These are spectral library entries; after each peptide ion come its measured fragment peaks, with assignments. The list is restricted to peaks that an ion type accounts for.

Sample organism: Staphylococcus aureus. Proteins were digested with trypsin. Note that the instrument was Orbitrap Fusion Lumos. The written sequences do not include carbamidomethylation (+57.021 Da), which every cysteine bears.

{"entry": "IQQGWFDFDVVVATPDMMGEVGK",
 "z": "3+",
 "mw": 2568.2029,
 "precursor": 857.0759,
 "ms2": [[120.081, 10, "imm. F"], [171.113, 5, "int. VA"], [199.144, 5, "int. VV"], [204.134, 8, "y2"], [213.087, 6, "int. PD"], [225.123, 4, "b2-NH3"], [242.150, 13, "b2"], [263.102, 9, "int. FD"], [303.203, 7, "y3"], [344.128, 7, "int. PDM"], [370.208, 5, "b3"], [372.167, 5, "int. QGW"], [378.129, 7, "int. DFD"], [489.267, 17, "y5"], [525.199, 16, "int. FDFD"], [585.315, 5, "a5"], [596.283, 4, "b5-NH3"], [613.310, 14, "b5"], [620.306, 10, "y6"], [661.232, 13, "int. PDMMGE"], [751.348, 20, "y7"], [866.375, 13, "y8"], [875.406, 11, "b7"], [963.426, 100, "y9"], [1022.473, 6, "b8"], [1064.474, 38, "y10"], [1117.502, 15, "y11-H2O"], [1119.496, 4, "b9-H2O"], [1120.484, 4, "b9-NH3"], [1135.512, 31, "y11"], [1137.500, 57, "b9"], [1216.570, 10, "y12-H2O"], [1234.581, 21, "y12"], [1236.569, 33, "b10"], [1315.633, 6, "y13-H2O"], [1333.644, 6, "y13"], [1335.639, 9, "b11"]]}
Assignment confidence: very high

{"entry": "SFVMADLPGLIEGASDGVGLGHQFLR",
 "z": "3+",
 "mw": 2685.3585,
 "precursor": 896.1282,
 "ms2": [[120.080, 4, "imm. F"], [207.112, 10, "a2"], [235.107, 16, "b2"], [268.165, 6, "int. LPG"], [318.112, 4, "int. MAD"], [334.176, 11, "b3"], [700.384, 3, "y5"], [757.410, 7, "y6"], [927.510, 14, "y8"], [1083.602, 17, "y10"], [1198.631, 4, "y11"], [1285.654, 13, "y12"], [1356.710, 3, "y13"], [1413.720, 25, "y14"], [1542.759, 23, "y15"], [1655.848, 12, "y16"], [1825.948, 6, "y18"], [1904.987, 13, "y19-H2O"], [1923.015, 100, "y19"], [2036.063, 11, "y20"]]}
Assignment confidence: very high